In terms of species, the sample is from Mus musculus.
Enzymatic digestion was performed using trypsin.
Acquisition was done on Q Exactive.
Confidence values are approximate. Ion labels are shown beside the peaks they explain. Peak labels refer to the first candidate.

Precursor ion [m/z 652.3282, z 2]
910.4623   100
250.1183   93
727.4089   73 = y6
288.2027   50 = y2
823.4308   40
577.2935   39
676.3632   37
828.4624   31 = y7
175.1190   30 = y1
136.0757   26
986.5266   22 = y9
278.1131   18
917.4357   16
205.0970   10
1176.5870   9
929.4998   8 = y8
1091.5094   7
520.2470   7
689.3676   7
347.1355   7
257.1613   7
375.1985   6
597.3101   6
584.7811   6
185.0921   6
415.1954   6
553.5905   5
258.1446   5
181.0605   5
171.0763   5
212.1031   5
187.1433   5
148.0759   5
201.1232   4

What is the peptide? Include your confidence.
ESTGTTPNIDIR (prob. 0.99)

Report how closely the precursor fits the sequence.
The calculated value is m/z 652.3281, and the resulting error is +0.2 ppm.